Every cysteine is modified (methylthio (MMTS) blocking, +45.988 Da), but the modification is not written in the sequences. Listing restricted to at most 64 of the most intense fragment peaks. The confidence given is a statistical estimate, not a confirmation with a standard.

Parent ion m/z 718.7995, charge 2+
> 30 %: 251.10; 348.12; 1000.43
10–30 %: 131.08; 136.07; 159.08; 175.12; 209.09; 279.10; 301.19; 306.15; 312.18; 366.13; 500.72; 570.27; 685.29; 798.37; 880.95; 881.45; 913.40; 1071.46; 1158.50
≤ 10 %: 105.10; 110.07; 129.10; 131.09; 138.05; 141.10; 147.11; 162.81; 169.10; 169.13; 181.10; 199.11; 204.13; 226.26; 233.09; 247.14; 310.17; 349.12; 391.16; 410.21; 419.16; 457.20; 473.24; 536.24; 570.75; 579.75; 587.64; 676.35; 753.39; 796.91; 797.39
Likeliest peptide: DYSASDLDEEHR [0.99]
Modified residues: none
Chemical formula: C58H85N17O26
Precursor mass error: -0.5 ppm
Backbone bonds with an ion: 9 of 11
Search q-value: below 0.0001
Measured neutral mass: 1435.584 Da
Annotation: H immonium 110.07, internal SA-CO 131.08, Y immonium 136.07, internal SA 159.08, y1 175.12, a2 251.10, b2 279.10, y2 312.18, b3-H2O 348.12, b3 366.13, b4-H2O 419.16, y7²⁺ 457.20, y8²⁺ 500.72, y9²⁺ 536.24, y4 570.27, y10-H2O²⁺ 570.75, y10²⁺ 579.75, y5 685.29, y6 798.37, y7 913.40, y8 1000.43, y9 1071.46, y10 1158.50

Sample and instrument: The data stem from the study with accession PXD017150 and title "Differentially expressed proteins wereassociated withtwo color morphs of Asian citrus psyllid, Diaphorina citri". Biological source: Diaphorina citri. Digestion was done with trypsin. Tandem mass spectra were obtained on Q Exactive.